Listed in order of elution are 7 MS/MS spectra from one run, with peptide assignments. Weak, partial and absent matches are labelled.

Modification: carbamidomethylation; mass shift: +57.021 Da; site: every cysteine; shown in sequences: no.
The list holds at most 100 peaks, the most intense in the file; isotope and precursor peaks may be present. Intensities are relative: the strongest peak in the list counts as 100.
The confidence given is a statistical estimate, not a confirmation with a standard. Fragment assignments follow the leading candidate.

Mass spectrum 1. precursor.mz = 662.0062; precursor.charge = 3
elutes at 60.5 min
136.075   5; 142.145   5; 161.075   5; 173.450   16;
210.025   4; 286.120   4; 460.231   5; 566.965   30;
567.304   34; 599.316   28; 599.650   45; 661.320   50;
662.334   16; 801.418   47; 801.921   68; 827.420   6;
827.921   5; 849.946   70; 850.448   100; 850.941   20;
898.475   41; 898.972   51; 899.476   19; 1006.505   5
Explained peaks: nothing assigned
Best candidate: unknown

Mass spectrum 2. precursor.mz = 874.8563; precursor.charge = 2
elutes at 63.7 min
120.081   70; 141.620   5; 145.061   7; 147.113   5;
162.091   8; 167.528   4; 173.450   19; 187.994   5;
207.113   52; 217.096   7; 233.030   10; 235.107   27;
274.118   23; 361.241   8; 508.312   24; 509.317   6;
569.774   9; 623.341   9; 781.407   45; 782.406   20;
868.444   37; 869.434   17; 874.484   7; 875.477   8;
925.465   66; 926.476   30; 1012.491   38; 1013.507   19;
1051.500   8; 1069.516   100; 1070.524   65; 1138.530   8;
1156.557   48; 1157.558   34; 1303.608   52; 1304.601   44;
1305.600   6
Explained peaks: nothing assigned
Best candidate: no reliable match

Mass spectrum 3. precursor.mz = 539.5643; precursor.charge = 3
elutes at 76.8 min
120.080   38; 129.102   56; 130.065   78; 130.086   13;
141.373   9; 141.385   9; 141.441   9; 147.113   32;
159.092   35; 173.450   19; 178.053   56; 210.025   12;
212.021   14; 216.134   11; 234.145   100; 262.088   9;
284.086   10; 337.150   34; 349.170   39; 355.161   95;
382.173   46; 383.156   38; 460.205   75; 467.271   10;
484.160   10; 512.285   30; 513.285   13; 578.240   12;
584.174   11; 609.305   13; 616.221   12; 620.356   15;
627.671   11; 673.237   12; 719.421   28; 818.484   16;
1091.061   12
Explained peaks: nothing assigned
Best candidate: no reliable match

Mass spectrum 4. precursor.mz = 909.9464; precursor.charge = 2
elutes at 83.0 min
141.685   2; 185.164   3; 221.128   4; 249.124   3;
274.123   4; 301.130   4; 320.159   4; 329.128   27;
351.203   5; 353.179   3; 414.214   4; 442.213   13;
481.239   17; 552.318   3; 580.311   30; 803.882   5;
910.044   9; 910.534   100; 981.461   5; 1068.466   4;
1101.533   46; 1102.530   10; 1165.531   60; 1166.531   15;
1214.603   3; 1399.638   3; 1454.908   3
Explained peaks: nothing assigned
Best candidate: unassigned

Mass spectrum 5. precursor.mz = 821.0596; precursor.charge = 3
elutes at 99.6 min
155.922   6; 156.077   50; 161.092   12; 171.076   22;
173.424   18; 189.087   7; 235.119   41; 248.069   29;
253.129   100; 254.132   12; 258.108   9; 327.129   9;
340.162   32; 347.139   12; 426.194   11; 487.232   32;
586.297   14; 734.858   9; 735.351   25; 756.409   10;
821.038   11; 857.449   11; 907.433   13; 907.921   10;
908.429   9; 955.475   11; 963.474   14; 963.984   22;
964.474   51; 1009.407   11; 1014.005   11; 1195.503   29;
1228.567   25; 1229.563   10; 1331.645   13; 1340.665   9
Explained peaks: nothing assigned
Best candidate: unidentified

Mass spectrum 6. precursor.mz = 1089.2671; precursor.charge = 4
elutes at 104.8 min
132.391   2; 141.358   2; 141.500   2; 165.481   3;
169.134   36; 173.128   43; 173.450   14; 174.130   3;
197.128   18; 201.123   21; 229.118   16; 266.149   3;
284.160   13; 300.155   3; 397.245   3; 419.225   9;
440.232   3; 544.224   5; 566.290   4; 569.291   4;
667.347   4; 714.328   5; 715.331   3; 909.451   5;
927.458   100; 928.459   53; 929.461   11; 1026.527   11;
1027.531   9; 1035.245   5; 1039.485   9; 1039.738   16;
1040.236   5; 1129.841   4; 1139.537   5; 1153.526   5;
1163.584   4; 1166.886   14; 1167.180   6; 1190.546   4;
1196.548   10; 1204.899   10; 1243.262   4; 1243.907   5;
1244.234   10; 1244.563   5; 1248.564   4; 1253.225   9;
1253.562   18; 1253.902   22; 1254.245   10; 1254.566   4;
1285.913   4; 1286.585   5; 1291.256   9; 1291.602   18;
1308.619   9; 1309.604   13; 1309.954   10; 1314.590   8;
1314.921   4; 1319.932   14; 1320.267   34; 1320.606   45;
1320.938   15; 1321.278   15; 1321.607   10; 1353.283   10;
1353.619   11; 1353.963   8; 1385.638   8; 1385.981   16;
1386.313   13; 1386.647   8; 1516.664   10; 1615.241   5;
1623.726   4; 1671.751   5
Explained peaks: nothing assigned
Best candidate: unknown

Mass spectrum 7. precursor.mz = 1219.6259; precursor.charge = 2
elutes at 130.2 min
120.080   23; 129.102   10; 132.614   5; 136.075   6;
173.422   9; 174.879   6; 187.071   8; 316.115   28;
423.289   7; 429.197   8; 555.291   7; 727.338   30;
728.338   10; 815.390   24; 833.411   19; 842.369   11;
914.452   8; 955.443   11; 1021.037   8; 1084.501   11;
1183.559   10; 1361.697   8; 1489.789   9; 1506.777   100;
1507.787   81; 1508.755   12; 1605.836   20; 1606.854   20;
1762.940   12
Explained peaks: nothing assigned
Best candidate: no reliable match

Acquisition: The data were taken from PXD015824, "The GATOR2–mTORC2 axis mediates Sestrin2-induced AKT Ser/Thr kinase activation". The origin of the sample is Homo sapiens. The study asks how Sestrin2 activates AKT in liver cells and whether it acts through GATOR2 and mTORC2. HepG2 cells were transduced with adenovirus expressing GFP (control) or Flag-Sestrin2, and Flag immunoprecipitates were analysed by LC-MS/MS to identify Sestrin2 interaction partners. Sample conditions: strain: HepG2; material: cell lysate; extract: anti-Flag pull-down; time: 24 h after adenovirus. The protease used was trypsin. Fragmentation was carried out by HCD, with Orbitrap Fusion as the instrument.